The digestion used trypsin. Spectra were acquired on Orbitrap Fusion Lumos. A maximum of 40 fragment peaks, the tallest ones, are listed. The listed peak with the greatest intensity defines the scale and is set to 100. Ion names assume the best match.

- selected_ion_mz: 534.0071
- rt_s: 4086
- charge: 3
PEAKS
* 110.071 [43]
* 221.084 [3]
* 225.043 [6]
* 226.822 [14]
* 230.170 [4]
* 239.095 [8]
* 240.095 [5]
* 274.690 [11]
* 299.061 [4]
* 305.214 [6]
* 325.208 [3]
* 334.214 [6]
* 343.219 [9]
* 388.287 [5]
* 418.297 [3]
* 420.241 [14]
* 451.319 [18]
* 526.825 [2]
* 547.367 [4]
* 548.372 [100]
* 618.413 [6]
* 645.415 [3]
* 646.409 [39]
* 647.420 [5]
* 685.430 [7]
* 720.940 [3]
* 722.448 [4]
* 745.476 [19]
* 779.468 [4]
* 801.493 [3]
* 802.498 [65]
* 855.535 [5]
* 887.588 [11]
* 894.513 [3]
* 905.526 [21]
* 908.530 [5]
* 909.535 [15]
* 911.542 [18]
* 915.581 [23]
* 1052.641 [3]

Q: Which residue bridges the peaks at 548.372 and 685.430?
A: The observed gap, 137.058, agrees with the residue mass of histidine (H), 137.059.

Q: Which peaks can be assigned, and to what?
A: 451.319 is y1; 548.372 is y2; 274.690 is y2²⁺; 685.430 is y3; 343.219 is y3²⁺; 855.535 is y5; 420.241 is b1; 646.409 is b3; 745.476 is b4; 802.498 is b5; 915.581 is b6; 1052.641 is b7; 526.825 is b7²⁺; 618.413 is a3; 887.588 is a6; 110.071 is immonium H; 305.214 is tag ion

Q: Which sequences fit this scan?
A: [TMTpro]-DLLVGIHPK[TMTpro]
Posterior probability: 0.99

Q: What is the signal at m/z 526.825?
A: The ion observed at m/z 526.825 is b7²⁺. It represents the first 7 residues (DLLVGIH), charge 2+.